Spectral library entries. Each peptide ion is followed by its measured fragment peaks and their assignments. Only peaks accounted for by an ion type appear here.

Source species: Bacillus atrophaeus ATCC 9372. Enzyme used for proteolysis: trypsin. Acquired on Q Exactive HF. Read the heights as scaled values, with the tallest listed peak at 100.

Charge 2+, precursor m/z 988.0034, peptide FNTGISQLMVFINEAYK
136.076 11 imm. Y
147.113 15 y1
173.129 14 int. IS-CO
201.123 13 int. IS
216.098 21 int. NT
262.119 45 b2
272.162 11 int. TGI
273.120 14 int. NTG
310.176 13 y2
315.130 13 int. NEA
329.181 12 int. ISQ
363.167 16 b3
381.214 16 y3
386.203 15 int. NTGI
402.177 24 b4-H2O
420.184 22 b4
505.279 20 a5
510.256 13 y4
515.262 17 b5-H2O
516.249 14 b5-NH3
533.274 14 b5
602.296 10 b6-H2O
607.276 10 y5-NH3
624.298 51 y5
731.341 12 b7-NH3
737.381 34 y6
844.421 13 b8-NH3
884.450 90 y7
983.519 59 y8
1114.561 98 y9
1227.643 61 y10
1338.669 11 y11-NH3
1355.696 20 y11
1425.709 14 y12-NH3
1442.733 100 y12
1555.804 12 y13
1612.836 19 y14
P(correct): 99%

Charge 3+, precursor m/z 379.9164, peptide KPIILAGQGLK
84.045 5 imm. Q-NH3
84.081 16 imm. K-NH3
86.097 100 imm. L/I
101.071 5 imm. Q
129.066 4 int. AG
129.102 19 y1-H2O
130.086 8 y1-NH3
147.113 18 y1
183.149 6 int. PI-CO
186.087 5 int. GQ
211.144 10 int. PI
226.155 11 b2
243.108 7 int. GQG
260.196 4 y2
299.171 3 int. QGL
314.145 5 int. AGQG
317.218 15 y3
321.228 11 b3-H2O
324.228 9 int. PII
339.238 27 b3
424.326 3 a4
428.247 6 y4-NH3
434.311 4 b4-H2O
435.299 3 b4-NH3
437.309 2 int. PIIL
452.322 69 b4
485.269 2 y5-NH3
502.298 35 y5
565.406 24 b5
573.334 42 y6
686.416 7 y7
P(correct): 99%

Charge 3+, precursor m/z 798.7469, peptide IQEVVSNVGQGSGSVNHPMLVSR
175.118 23 y1
242.150 72 b2
258.107 25 int. QE
262.151 33 y2
371.191 86 b3
470.257 28 b4
670.838 25 y13^2+
702.396 90 y6
763.382 100 y15^2+
812.907 31 y16^2+
913.446 68 y18^2+
953.501 40 y8
954.483 30 y19-NH3^2+
962.974 22 y19^2+
963.479 50 y19^2+ iso1
1077.051 44 y21^2+
1525.752 31 y15
P(correct): 99%

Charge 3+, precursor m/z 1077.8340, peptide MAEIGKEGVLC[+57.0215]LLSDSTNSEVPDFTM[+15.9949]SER
246.126 2 int. LC[+57.0215]-CO
274.122 4 int. LC[+57.0215]
332.126 14 b3
387.207 6 int. LC[+57.0215]L
391.192 3 y3
417.216 2 a4
445.213 4 b4
499.715 13 y8^2+
538.232 3 y4
594.793 2 b11^2+
639.277 7 y5
741.360 2 b7-H2O
759.366 4 b7
786.342 11 y6
901.371 5 y7
915.460 9 b9
934.426 36 y8-CH4SO
980.411 3 y8-H2O
998.424 100 y8
1028.542 9 b10
1033.498 7 y9-CH4SO
1097.493 16 y9
1162.538 3 y10-CH4SO
1188.581 6 b11
1226.535 9 y10
1249.566 5 y11-CH4SO
1301.650 7 b12
1313.562 8 y11
1363.606 4 y12-CH4SO
1414.744 9 b13
1427.611 6 y12
1464.656 2 b27^2+
1528.656 3 y13
1551.699 2 y14-CH4SO
1615.665 3 y14
1616.793 5 b15
1753.752 2 y16-CH4SO
1817.723 4 y16
P(correct): 99%